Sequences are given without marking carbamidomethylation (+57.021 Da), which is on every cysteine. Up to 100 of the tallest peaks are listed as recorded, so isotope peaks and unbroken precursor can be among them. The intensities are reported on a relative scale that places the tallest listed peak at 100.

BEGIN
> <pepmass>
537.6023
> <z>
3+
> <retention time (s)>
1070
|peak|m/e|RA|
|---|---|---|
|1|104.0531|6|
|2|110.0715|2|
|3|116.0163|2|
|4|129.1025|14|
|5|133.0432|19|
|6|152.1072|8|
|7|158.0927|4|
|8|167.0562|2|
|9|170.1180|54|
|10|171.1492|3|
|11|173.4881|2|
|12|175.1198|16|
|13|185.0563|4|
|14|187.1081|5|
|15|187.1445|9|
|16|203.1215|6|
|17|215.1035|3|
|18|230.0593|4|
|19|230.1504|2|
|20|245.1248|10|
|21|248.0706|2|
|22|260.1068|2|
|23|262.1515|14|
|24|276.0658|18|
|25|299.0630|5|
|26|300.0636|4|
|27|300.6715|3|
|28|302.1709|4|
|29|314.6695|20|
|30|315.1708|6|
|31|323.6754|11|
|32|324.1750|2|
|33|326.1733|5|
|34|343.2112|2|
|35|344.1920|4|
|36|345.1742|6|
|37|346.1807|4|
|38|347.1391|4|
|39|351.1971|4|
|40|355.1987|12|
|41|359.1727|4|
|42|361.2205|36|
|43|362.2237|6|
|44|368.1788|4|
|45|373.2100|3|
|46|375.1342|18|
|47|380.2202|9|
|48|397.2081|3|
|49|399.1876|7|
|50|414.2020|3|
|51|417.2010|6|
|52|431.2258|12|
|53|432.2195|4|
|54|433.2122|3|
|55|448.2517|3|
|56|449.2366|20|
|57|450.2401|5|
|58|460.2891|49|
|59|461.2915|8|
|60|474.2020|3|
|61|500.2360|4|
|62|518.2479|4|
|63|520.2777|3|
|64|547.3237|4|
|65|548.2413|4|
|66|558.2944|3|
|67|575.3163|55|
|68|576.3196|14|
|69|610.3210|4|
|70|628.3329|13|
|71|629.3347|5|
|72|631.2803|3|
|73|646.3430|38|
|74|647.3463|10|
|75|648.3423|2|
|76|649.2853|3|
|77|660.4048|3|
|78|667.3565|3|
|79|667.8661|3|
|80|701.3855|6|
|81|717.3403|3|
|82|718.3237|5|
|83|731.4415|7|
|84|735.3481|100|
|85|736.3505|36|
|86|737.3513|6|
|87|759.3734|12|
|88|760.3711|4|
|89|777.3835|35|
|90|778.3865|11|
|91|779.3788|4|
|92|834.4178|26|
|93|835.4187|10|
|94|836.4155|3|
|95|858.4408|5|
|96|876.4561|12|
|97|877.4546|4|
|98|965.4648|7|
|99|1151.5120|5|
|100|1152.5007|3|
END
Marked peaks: [(175.12, "y1 +R"), (262.15, "y2 +S"), (361.22, "y3 +V"), (460.29, "y4 +V"), (575.32, "y5 +D"), (735.35, "y6 +C"), (368.18, "y6++"), (834.42, "y7 +V"), (965.46, "y8 +M"), (230.15, "b2 +KT"), (345.17, "b3 +D"), (646.34, "b5 +SK(hib)"), (323.68, "b5++"), (777.38, "b6 +M"), (876.46, "b7 +V"), (1151.51, "b9 +CD"), (158.09, "y1-NH3"), (245.12, "y2-NH3"), (343.21, "y3-H2O"), (344.19, "y3-NH3"), (558.29, "y5-NH3"), (717.34, "y6-H2O"), (718.32, "y6-NH3"), (359.17, "y6-H2O++"), (414.20, "b4-H2O"), (628.33, "b5-H2O"), (314.67, "b5-H2O++"), (759.37, "b6-H2O"), (858.44, "b7-H2O"), (187.11, "internal VS"), (215.10, "internal DV"), (248.07, "internal CD-CO"), (260.11, "internal VC"), (276.07, "internal CD"), (302.17, "internal SK(hib)"), (346.18, "internal K(hib)M"), (375.13, "internal VCD"), (399.19, "internal DSK(hib)-H2O"), (417.20, "internal DSK(hib)"), (433.21, "internal SK(hib)M"), (474.20, "internal VCDV"), (518.25, "internal TDSK(hib)"), (548.24, "internal DSK(hib)M"), (104.05, "immonium M"), (133.04, "immonium C(cam)"), (315.17, "b5-H2O++ iso1"), (324.18, "b5++ iso1"), (362.22, "y3 iso1"), (461.29, "y4 iso1"), (576.32, "y5 iso1"), (629.33, "b5-H2O iso1"), (647.35, "b5 iso1"), (736.35, "y6 iso1"), (737.35, "y6 iso2"), (760.37, "b6-H2O iso1"), (778.39, "b6 iso1"), (835.42, "y7 iso1"), (836.42, "y7 iso2"), (877.45, "b7 iso1")]
Sequence: KTDSK(hib)MVCDVVSR (confidence 0.90)
Cleavages seen: 10 of 12
Protein match: Guanine nucleotide-binding protein G(o) subunit alpha (Gnao1, P18872)
Position in protein: 101-113
Protein's organism: Mus musculus

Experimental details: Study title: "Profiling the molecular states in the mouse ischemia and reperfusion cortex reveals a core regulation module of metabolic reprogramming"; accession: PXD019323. The sample material stems from Mus musculus. The proteins had been digested by trypsin. The measurements used Q Exactive Plus as the mass spectrometer and HCD for fragmentation.